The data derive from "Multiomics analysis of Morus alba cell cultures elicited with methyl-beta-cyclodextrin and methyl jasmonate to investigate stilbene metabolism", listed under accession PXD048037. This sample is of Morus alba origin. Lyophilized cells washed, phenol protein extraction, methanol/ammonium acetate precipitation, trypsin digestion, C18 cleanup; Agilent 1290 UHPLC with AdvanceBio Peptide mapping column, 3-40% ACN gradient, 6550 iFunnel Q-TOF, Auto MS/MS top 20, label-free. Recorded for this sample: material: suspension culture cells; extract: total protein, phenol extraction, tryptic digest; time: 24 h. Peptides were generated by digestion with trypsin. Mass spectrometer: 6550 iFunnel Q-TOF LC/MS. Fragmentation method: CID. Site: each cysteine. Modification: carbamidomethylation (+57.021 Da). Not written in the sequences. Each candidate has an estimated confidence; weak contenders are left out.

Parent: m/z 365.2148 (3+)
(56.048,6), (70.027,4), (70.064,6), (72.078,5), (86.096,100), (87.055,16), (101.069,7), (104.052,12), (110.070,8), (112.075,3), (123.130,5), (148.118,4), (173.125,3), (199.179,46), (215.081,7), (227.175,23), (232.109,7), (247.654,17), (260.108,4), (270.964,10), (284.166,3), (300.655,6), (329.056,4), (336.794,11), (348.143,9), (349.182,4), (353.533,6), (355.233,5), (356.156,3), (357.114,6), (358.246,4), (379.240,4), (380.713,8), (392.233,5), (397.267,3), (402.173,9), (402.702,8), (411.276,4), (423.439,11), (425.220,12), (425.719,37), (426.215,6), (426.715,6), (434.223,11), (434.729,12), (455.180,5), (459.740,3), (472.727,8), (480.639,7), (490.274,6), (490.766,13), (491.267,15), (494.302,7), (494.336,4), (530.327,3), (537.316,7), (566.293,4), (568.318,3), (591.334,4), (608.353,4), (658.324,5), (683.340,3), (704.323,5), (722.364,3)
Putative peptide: LLQMNPIHK (0.80)
Observed mass: 1092.623 Da
Ions assigned:
- 86.096: imm(L/I)
- 199.179: a2
- 425.719: y7-NH3 2+
- 227.175: b2
- 247.654: y4 2+
- 87.055: imm(N)
- 491.267: y8 2+ M+1
- 490.766: y8 2+
- 434.729: y7 2+ M+1
- 104.052: imm(M)
- 434.223: y7 2+
- 110.070: imm(H)
- 494.302: y4
- 101.069: imm(Q)
- 70.064: imm(P)
- 355.233: b3
- 379.240: y3-H2O
- 608.353: y5
- 591.334: y5-NH3
- 722.364: y6-NH3
- 284.166: y2